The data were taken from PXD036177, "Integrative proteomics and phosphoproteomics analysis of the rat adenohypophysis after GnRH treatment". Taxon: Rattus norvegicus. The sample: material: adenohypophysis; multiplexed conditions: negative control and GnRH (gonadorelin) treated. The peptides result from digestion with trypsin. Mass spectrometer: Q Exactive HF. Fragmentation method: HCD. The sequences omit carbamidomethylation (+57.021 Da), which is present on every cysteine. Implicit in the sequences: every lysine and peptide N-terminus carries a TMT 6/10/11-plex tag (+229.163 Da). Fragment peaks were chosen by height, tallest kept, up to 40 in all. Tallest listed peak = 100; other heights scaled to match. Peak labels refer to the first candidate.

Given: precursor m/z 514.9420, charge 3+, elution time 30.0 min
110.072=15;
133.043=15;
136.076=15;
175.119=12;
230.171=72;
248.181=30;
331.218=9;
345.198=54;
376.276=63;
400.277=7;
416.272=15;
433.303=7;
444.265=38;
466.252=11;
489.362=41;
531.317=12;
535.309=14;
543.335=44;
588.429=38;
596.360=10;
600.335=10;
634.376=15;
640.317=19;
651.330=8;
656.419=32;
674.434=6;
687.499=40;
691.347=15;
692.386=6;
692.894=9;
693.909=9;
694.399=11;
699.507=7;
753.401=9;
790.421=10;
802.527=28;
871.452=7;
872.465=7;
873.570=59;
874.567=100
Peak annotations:
ion	m/z
y1	175.12
y4	466.25
y6	640.32
y7	753.40
b2	400.28
b3	531.32
b4	691.35
b5	790.42
Imm-H	110.07
Imm-C(cam)	133.04
intact tag	230.17
Leading candidate: VAMCVLSSPHGR, 90%
Molecular formula: C62[13C]4H112N19[15N]O18S2
Calculated mass: 1541.8009 Da
Precursor mass error: +2.1 ppm
Neutral mass: 1541.804 Da